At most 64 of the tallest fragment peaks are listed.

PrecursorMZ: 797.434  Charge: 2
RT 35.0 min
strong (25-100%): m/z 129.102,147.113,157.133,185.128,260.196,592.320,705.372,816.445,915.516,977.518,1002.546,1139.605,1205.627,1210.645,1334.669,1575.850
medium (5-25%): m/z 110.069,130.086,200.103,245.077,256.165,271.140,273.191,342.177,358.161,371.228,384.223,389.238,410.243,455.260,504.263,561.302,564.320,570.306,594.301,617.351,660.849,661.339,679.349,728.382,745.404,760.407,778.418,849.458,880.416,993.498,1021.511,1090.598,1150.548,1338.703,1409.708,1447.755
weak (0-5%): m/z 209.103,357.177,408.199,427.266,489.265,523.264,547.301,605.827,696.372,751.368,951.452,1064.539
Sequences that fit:
1. AIAQAHSVAQLDELK: 0.99
Mods: none
Formula: C69H116N20O23
Cleavages seen: 13 of 14
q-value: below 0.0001
Peak labels:
H immonium 110.069
y1-H2O 129.102
y1-NH3 130.086
y1 147.113
a2 157.133
b2 185.128
internal AQ 200.103
internal AH 209.103
internal DE 245.077
b3 256.165
y2 260.196
internal AQA 271.140
internal QLD 357.177
internal LDE 358.161
y3-H2O 371.228
b4 384.223
y3 389.238
internal AQAH 408.199
a5 427.266
b5 455.260
b10 2+ 489.265
y4 504.263
y10-H2O 2+ 561.302
y10 2+ 570.306
b6 592.320
y11 2+ 605.827
y5 617.351
y12-H2O 2+ 660.849
b7-H2O 661.339
b7 679.349
y13-H2O 2+ 696.372
y13 2+ 705.372
y6-NH3 728.382
y6 745.404
b8-H2O 760.407
b8 778.418
y7 816.445
b9 849.458
y8 915.516
b10 977.518
y9 1002.546
b11 1090.598
y10 1139.605
b12 1205.627
y11 1210.645
b13 1334.669
y12 1338.703
b14 1447.755

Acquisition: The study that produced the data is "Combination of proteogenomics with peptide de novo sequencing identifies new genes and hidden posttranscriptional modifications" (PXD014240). This one is from Sordaria macrospora. Recorded for this sample: strain: R19027 (wild type); genotype: wild type; genome: PRJNA391581; material: mycelium; time: 7 days; medium: BMM liquid medium; method: trypsin digestion, pH 8. Digested with trypsin.